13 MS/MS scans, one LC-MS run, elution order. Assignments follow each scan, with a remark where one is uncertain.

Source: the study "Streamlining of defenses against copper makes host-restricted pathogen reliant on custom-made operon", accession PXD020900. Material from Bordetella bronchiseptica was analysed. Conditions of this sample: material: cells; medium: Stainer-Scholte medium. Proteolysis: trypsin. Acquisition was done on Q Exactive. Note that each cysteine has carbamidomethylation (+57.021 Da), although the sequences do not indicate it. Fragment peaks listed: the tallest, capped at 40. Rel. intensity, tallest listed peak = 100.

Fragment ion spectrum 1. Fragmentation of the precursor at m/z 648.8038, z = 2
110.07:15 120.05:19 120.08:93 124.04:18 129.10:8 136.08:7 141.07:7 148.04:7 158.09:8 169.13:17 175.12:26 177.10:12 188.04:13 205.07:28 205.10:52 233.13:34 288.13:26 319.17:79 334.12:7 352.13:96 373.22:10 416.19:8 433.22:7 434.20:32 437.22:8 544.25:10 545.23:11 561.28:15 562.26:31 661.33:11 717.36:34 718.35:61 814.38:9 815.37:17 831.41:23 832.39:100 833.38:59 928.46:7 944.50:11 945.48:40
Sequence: none found

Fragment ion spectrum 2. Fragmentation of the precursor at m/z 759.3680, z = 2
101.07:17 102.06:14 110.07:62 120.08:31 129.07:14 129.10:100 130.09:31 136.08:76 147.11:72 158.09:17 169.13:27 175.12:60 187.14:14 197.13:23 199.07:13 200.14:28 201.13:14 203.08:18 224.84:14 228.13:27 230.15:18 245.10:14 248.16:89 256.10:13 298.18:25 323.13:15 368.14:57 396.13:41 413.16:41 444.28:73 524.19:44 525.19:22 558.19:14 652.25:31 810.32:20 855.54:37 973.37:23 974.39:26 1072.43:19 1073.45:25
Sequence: none found

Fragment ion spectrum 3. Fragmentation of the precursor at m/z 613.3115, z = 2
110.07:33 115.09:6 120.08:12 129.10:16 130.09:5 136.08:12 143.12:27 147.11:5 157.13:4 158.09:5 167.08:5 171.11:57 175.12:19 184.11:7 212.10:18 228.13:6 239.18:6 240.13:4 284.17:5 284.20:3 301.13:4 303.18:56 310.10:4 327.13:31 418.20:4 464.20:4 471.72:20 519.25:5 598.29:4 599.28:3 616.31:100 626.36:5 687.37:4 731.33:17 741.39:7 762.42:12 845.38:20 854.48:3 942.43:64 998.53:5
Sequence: unknown

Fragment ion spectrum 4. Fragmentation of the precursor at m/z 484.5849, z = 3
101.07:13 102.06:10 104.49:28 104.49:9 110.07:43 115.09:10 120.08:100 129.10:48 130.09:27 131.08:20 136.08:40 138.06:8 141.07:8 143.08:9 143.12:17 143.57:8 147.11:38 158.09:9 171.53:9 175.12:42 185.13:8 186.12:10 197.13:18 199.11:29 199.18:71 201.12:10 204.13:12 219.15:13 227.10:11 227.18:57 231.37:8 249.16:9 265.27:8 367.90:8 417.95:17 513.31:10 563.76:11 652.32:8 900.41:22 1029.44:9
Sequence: LLVPEDEGHDSIK
Match confidence: 90%
Not ruled out: none found
Molecular formula: C63H102N16O23 | Protein's organism: Bordetella bronchiseptica
Peak labels: imm(E) (102.06), imm(H) (110.07), y(1)-H2O (129.10), y(1)-NH3 (130.09), y(1) (147.11), a(2) (199.18), b(2) (227.18), y(10)++ (563.76), y(8) (900.41), y(9) (1029.44)

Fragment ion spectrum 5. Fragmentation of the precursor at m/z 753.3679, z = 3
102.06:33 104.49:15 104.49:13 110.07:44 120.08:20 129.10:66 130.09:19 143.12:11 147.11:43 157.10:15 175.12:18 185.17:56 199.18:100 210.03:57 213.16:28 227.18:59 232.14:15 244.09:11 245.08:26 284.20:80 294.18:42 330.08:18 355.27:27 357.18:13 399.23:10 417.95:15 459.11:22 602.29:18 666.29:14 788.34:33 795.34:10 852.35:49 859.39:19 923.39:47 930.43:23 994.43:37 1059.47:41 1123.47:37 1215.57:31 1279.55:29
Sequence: unassigned
Seems to contain ions of: LIGVEAAGEGM[Oxidation]ETGR [z=2] - y(1) (175.12), b(2) (227.18), y(2) (232.14), b(3) (284.20), y(6) (666.29), y(8) (852.35), y(9) (923.39), y(10) (994.43), y(11) (1123.47), y(13) (1279.55)

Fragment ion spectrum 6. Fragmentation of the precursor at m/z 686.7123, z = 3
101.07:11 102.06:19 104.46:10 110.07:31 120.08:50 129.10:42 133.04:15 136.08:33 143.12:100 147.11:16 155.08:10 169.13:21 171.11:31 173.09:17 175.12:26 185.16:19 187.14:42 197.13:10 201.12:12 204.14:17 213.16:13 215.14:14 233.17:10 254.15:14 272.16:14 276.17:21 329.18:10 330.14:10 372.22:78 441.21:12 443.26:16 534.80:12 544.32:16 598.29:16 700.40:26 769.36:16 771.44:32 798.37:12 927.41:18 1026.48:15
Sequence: VANLGNLGEVVRVRDGYAR
Match confidence: 40%
Not ruled out: none found
Peak labels: imm(E) (102.06), imm(Y) (136.08), a(2) (143.12), b(2) (171.11), y(1) (175.12)

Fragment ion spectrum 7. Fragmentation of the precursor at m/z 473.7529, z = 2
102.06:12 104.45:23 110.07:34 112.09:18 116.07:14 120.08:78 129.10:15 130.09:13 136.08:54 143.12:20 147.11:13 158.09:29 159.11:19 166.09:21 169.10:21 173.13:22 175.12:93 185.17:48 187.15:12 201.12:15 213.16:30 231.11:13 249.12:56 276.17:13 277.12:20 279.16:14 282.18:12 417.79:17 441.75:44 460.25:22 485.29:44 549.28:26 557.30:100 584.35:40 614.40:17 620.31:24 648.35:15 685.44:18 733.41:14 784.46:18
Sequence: EFIPAVDR
Match confidence: 70%
Not ruled out: none found
Peak labels: a(1) (102.06), imm(R-NH3) (112.09), imm(F) (120.08), y(1)-NH3 (158.09), y(1) (175.12), a(2) (249.12), b(2) (277.12), y(5)++ (279.16), int(IPA) (282.18), y(4) (460.25), y(5) (557.30)

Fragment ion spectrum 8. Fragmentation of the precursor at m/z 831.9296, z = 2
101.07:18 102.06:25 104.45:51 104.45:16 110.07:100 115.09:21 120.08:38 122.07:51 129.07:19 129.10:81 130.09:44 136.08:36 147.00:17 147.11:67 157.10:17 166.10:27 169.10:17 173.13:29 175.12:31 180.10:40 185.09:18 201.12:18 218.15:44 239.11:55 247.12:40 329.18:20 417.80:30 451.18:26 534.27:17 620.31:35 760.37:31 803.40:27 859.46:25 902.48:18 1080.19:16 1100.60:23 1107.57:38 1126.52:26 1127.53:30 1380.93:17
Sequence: not identified

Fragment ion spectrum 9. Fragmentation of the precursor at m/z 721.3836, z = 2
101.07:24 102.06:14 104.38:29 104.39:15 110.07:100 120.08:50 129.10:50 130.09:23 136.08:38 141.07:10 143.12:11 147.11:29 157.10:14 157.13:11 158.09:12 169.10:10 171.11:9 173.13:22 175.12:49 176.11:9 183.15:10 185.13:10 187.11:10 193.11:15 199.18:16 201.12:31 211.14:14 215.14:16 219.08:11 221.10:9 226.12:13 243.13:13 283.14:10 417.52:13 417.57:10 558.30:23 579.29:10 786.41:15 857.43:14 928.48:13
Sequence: SLIEAAAIDGASPAR
Match confidence: 75%
Not ruled out: none found
Peak labels: imm(E) (102.06), y(1)-NH3 (158.09), a(2) (173.13), y(1) (175.12), b(2) (201.12), y(6) (558.30), y(8) (786.41), y(10) (928.48)

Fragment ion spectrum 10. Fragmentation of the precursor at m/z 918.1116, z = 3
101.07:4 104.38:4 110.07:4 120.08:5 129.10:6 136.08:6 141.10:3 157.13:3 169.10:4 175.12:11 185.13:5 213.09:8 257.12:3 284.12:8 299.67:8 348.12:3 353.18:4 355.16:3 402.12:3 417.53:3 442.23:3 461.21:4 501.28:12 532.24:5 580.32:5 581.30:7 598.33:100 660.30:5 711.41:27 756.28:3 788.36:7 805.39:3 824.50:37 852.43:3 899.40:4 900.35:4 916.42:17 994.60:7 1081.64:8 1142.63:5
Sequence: none found

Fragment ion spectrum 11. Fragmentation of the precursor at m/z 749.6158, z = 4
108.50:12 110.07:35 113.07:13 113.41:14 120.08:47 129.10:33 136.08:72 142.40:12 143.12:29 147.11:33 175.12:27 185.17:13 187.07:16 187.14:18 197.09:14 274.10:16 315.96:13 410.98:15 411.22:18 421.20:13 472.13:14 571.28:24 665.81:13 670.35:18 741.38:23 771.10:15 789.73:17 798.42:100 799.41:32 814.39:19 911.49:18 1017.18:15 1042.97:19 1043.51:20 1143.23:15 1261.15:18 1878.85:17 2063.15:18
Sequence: DRDAIVAGLADGTIDAICSDHRPVGDTGK
Match confidence: 90%
Not ruled out: none found
Molecular formula: C123H203N39O46S | Protein's organism: Bordetella bronchiseptica
Peak labels: imm(H) (110.07), y(1)-H2O (129.10), y(1) (147.11), int(DGT) (274.10), b(5) (571.28), b(6) (670.35), b(7) (741.38), b(8) (798.42), y(15)++ (814.39), b(9) (911.49), y(20)++ (1042.97)

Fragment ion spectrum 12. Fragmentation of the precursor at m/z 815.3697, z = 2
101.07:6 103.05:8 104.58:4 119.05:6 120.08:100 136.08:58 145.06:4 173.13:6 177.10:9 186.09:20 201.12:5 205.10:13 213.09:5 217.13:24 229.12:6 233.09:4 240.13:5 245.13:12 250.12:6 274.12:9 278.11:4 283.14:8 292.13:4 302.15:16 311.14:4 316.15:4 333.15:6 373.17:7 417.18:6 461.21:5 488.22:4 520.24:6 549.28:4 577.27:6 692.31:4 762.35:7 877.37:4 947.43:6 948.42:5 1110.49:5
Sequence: unassigned

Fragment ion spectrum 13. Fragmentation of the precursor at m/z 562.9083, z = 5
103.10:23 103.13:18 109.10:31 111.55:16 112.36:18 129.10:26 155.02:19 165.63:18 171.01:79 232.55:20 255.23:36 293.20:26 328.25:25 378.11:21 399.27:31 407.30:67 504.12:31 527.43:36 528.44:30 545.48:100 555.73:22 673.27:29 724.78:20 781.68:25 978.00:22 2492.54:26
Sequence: none found